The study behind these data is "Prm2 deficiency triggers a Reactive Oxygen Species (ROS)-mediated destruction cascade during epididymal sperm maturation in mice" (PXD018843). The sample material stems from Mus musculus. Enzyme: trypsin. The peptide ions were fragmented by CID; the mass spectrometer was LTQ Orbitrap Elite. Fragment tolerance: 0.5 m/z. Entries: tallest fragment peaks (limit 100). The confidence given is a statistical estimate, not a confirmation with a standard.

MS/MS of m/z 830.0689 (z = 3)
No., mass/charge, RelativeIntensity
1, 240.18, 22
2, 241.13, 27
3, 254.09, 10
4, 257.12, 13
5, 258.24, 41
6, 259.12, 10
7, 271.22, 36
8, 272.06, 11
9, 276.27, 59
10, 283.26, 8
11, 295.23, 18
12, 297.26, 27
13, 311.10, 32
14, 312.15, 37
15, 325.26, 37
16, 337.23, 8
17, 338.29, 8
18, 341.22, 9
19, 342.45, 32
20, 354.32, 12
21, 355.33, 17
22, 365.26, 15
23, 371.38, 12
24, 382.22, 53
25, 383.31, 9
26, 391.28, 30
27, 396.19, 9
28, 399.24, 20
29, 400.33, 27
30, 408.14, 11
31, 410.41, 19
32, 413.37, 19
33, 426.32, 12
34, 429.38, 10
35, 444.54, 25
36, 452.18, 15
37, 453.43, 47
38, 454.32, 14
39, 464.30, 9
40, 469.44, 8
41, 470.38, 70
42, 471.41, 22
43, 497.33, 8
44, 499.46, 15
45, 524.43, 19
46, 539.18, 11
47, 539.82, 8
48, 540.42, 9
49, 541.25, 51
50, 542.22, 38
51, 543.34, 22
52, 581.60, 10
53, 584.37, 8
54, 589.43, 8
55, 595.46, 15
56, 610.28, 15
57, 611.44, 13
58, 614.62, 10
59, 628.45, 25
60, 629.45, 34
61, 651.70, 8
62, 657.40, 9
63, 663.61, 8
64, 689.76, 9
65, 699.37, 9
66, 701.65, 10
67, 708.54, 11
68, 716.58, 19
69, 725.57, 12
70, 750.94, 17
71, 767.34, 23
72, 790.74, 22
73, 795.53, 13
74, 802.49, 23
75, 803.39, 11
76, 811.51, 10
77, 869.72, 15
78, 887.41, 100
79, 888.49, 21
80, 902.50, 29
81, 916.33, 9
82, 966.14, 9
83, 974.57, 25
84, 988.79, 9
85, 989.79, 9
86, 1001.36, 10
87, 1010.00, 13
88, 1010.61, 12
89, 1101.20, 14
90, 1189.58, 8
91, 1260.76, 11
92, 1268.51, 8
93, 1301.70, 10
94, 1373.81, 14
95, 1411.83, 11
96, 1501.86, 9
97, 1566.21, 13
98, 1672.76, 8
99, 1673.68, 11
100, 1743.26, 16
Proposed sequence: AAQQAASSSGQ[Deamidated]GQQAQTPTGIKDEK [0.30]; AAQQAASSSGQGQQ[Deamidated]AQTPTGIKDEK [0.25]; AAQQAASSSGQGQ[Deamidated]QAQTPTGIKDEK [0.20]; AAQQAASSSGQGQQAQ[Deamidated]TPTGIKDEK [0.15]
Same sequence; the site is what is uncertain.
Source protein: Casein kinase I isoform alpha (Csnk1a1, H7BXB1)
Residues: 305-329
Taxon: Mus musculus
Observed mass: 2487.185 Da
Peak annotations, assuming the first:
276.27	y2
391.28	y3
444.54	y8^2+
974.57	y19^2+
1010.00	y20^2+
271.22	b3
399.24	b4
470.38	b5
541.25	b6
628.45	b7
802.49	b9
1301.70	b14
651.70	b14^2+
258.24	y2-18
382.22	b4-17
750.94	y14^2+ or b16^2+
887.41	y17^2+ or y8
383.31	b4-17 isotope
471.41	b5 isotope
803.39	b9 isotope